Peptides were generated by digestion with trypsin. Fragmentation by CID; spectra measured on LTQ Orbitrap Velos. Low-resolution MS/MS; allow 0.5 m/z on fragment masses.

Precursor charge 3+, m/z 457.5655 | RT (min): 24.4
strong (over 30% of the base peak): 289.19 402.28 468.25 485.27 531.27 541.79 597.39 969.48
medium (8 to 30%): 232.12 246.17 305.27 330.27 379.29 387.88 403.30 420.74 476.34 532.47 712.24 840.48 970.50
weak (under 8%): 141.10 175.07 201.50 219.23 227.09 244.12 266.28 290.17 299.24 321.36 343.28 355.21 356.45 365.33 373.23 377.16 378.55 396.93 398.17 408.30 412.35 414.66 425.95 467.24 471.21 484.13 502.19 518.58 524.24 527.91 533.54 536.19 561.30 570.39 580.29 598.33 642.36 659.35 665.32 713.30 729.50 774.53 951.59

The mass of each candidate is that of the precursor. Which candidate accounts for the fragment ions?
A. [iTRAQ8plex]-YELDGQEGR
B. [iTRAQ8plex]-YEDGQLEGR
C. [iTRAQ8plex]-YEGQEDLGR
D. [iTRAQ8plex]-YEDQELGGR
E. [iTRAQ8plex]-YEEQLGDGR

Answer: D
Looking at matched b and y ions, we get 6 for A, 9 for B, 6 for C, 16 for D and 6 for E.

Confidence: 0.99
Annotation: 175.07: y1; 232.12: y2; 266.28: y5²⁺; 289.19: y3; 330.27: y6²⁺; 387.88: y7²⁺; 402.28: y4; 403.30: y4+i; 420.74: b4²⁺; 468.25: b1; 476.34: b5-H2O²⁺; 485.27: b5²⁺; 531.27: y5; 532.47: y5+i; 541.79: b6²⁺; 570.39: b7²⁺; 597.39: b2; 598.33: b2+i; 642.36: y6-NH3; 659.35: y6; 712.24: b3; 713.30: b3+i; 774.53: y7; 840.48: b4; 969.48: b5; 970.50: b5+i